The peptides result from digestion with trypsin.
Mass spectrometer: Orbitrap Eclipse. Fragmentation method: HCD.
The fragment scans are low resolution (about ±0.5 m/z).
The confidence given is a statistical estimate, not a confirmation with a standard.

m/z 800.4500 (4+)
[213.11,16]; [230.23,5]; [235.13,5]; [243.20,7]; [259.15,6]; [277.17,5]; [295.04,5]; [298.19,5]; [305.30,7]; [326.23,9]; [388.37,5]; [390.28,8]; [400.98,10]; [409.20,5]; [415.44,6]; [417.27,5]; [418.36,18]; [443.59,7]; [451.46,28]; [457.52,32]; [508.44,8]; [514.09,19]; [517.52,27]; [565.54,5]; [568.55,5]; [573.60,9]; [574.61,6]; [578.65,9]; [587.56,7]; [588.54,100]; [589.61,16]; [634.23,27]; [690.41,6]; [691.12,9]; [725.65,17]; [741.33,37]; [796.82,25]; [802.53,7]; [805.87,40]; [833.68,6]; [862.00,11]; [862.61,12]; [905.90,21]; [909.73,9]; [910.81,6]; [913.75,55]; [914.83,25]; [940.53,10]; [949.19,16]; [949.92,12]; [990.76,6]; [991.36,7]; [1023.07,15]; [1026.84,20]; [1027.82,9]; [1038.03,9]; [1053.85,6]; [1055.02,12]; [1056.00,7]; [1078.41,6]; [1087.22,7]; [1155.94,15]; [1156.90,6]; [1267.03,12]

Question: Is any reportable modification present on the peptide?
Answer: Yes. To report: a TMTpro tag on the N-terminus, oxidation on M9 and a TMTpro tag on K23.

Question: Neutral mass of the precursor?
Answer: The neutral mass is 3197.771 Da, from (m/z − 1.00728) × 4.

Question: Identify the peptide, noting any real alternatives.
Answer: (tmtpro)-LVAPDLLEM(ox)SSLETITQQLAHHK(tmtpro) (99%)

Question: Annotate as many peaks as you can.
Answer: y1 = 451.46; y3 = 725.65; y5 = 909.73; y8 = 1267.03; y8^2 = 634.23; y10^2 = 741.33; y11^2 = 805.87; y12^2 = 862.00; y13^2 = 905.90; y14^2 = 949.19; y16^2 = 1087.22; b1 = 418.36; b2 = 517.52; b5^2 = 400.98; b6 = 913.75; b6^2 = 457.52; b7 = 1026.84; b7^2 = 514.09; b8 = 1155.94; b8^2 = 578.65; y16-H2O^2 = 1078.41; y2 or b3 = 588.54; b6+i = 914.83; b7+i = 1027.82; b8+i = 1156.90

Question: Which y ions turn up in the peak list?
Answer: y1, y3, y5, y8, y10, y11, y12, y13, y14 and y16.